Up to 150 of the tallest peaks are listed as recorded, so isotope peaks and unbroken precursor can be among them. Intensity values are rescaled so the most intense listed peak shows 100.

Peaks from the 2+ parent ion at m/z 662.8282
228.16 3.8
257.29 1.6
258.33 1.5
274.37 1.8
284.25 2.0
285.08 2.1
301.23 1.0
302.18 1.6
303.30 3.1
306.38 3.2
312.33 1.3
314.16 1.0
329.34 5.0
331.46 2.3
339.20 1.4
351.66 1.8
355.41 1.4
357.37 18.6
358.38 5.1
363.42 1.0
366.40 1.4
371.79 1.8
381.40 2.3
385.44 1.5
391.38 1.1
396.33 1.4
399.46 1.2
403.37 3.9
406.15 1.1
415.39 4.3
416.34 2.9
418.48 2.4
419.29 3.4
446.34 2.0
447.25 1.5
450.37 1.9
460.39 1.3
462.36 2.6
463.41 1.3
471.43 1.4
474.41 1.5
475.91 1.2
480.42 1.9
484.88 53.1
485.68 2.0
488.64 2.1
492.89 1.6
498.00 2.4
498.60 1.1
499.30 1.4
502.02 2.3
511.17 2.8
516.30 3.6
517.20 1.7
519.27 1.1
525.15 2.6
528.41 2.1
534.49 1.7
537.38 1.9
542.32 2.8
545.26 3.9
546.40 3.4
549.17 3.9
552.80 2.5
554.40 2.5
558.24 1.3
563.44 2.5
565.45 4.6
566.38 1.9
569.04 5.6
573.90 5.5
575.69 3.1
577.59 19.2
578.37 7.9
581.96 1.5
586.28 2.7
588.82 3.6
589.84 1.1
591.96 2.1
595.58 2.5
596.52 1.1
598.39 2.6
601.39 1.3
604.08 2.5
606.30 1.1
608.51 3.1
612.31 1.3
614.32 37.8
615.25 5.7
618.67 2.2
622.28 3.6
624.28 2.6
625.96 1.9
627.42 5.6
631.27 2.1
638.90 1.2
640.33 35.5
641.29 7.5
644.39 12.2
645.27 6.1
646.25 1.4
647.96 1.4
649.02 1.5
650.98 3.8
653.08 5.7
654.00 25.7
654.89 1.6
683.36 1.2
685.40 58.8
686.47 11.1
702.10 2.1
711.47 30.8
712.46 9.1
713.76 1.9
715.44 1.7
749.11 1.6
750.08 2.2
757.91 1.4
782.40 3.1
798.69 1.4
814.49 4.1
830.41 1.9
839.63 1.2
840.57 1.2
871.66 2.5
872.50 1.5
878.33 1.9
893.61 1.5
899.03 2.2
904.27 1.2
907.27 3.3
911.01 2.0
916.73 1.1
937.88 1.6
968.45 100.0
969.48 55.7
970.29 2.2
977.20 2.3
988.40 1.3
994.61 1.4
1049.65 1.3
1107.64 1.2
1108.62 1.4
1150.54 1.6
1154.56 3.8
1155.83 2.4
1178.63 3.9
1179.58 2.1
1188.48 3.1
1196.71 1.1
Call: AVGEPGEPGDIQR
Confidence in the match: 99%
Modifications: none | Molecular formula: C55H89N17O21 | Theoretical neutral mass: 1323.6419 Da | Precursor mass error: -0.0 ppm | Backbone bonds with an ion: 6 of 12 | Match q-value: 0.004 | Neutral mass: 1323.642 Da
Fragment ions: y2 at 303.30, y6 at 685.40, y7 at 814.49, y9 at 968.45, y9^2 at 484.88, y11 at 1154.56, y11^2 at 577.59, b3 at 228.16, b4 at 357.37, b6 at 511.17, b7 at 640.33, b7-18 at 622.28, precursor-18^2 at 654.00, b4 M+1 at 358.38, b7 M+1 at 641.29, y6 M+1 at 686.47, y9 M+1 at 969.48

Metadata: The study covers Bathymodiolus thermophilus and Bathymodiolus azoricus. Sample details: material: gill tissue. Protein cleavage by trypsin. Fragment masses are of low resolution, good to about 0.5 m/z.